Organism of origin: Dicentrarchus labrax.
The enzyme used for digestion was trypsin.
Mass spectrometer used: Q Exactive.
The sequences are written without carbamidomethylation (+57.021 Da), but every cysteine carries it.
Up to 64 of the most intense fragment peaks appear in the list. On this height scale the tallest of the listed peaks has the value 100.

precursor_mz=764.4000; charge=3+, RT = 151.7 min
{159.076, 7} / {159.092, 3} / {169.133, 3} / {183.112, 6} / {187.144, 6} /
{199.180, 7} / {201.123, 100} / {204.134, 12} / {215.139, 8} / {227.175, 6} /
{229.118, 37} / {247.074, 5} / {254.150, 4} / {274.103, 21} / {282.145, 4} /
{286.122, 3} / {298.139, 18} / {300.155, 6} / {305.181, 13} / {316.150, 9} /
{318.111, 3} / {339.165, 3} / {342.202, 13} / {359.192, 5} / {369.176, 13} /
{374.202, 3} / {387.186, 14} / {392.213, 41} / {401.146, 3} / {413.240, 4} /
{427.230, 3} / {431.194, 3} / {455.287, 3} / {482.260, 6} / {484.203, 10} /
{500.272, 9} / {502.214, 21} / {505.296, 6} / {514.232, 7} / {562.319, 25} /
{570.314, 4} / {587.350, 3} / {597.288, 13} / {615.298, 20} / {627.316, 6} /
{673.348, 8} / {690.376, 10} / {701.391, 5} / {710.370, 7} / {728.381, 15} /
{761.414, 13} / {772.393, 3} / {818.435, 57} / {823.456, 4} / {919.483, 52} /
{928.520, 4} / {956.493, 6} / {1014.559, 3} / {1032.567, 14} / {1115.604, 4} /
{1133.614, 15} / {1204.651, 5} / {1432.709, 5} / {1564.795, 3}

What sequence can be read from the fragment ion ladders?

With m/z 764.4000 and charge 3+, the precursor has a neutral mass of 2290.178 Da.

y series read C-terminus first; origin at water plus a proton (19.018):
y2 204.134: +185.116 = a gap consistent with G + K
y3 305.181: +101.047 = T
y4 392.213: +87.032 = S
y5 505.296: +113.083 = L/I
y6 562.319: +57.023 = G
y7 690.376: +128.057 = Q
y8 761.414: +71.038 = A
y9 818.435: +57.021 = G
y10 919.483: +101.048 = T
y11 1032.567: +113.084 = L/I
y12 1133.614: +101.047 = T
y13 1204.651: +71.037 = A
End of the y ladder to MH+: 1086.53 = an unassigned stretch

In the b series, reading runs from the N-terminus and begins at a proton (1.007):
b2 229.118: +228.111 = a gap consistent with D + L/I, or E + V, or M + P
b3 316.150: +87.032 = S
b4 387.186: +71.036 = A
b5 502.214: +115.028 = D
b6 615.298: +113.084 = L/I
b7 728.381: +113.083 = L/I
b9 956.493: +228.112 = a gap consistent with D + L/I, or E + V, or M + P

Joining the ladders at b 956.493 and y 1204.651: 131.05 = M

Sequence with mass gaps: <gap 228.111>SADLL<gap 228.112>MATLTGAQGLST<gap 185.116>. Any L could be I.

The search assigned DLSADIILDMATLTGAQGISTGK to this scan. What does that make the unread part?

228.111 = DL (calculated 228.111)
228.112 = LD (calculated 228.111)
185.116 = GK (calculated 185.116)
Peptide mass: 2290.173 Da (calculated).

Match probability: 99%
Assignments: 201.123 (a2) | 818.435 (y9) | 919.483 (y10) | 392.213 (y4) | 229.118 (b2) | 562.319 (y6) | 502.214 (b5) | 274.103 (int(SAD)) | 615.298 (b6) | 298.139 (b3-H2O) | 1133.614 (y12) | 728.381 (b7) | 387.186 (b4) | 1032.567 (y11) | 342.202 (int(DII)) | 369.176 (b4-H2O) | 597.288 (b6-H2O) | 761.414 (y8) | 305.181 (y3) | 204.134 (y2) | 690.376 (y7) | 484.203 (b5-H2O) | 316.150 (b3) | 673.348 (y7-NH3) | 215.139 (int(TL)) | 710.370 (b7-H2O) | 159.076 (int(SA)) | 199.180 (int(II-CO)) | 187.144 (int(TL-CO)) | 956.493 (b9) | 300.155 (int(ADI)) | 505.296 (y5) | 227.175 (int(II)) | 247.074 (int(DM)) | 1204.651 (y13) | 1432.709 (y15-H2O) | 359.192 (a4) | 413.240 (int(ADII)) | 1115.604 (y12-H2O) | 823.456 (b8-H2O) | 455.287 (int(DIIL)) | 1014.559 (y11-H2O) | 374.202 (y4-H2O) | 431.194 (int(LDMA)) | 318.111 (int(DMA))